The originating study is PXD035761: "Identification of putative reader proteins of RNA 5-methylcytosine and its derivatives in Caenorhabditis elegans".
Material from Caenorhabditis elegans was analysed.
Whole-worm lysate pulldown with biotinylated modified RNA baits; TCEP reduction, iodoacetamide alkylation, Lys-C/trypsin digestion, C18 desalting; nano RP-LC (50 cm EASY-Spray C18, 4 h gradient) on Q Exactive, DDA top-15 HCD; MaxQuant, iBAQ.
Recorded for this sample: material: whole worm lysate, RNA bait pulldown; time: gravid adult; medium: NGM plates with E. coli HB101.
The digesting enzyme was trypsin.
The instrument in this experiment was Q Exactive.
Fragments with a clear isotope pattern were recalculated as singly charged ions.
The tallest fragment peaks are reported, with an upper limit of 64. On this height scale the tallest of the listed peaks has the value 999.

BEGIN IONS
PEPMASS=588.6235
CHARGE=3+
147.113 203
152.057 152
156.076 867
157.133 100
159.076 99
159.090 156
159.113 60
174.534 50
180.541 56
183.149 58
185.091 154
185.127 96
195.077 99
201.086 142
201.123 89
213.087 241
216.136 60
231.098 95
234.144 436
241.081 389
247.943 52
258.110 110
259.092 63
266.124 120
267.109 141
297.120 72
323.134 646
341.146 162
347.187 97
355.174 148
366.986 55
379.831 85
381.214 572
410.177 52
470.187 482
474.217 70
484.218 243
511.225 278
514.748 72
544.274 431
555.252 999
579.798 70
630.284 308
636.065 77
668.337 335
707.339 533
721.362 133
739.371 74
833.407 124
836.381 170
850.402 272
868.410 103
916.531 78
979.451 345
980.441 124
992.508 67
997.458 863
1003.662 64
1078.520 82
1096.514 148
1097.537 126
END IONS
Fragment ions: {"156.08": "y1", "355.17": "y3", "484.22": "y4", "555.25": "y5", "668.34": "y6", "259.09": "b2", "739.37": "b6", "868.41": "b7", "997.46": "b8", "1096.51": "b9", "266.12": "y2-H2O", "267.11": "y2-NH3", "241.08": "b2-H2O", "511.23": "b4-H2O", "721.36": "b6-H2O", "850.40": "b7-H2O", "979.45": "b8-H2O", "980.44": "b8-NH3", "1078.52": "b9-H2O", "231.10": "a2", "157.13": "internal IA-CO", "185.13": "internal IA", "201.09": "internal AE"}
Leading candidate: EENRPIEEVIAEAQH
How sure: 0.99
PTMs: none
Calculated mass: 1762.8486 Da
Precursor mass error: +0.0 ppm
Intensity explained: 49%
Backbone bonds with an ion: 9 of 14
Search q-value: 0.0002
Protein match: Nucleolar protein 16 (CELE_F49E2.5, A0A4V0IKJ7)
Location: 1302-1316
Organism: Caenorhabditis elegans
Order taken from the database: N3-I6, A13-Q14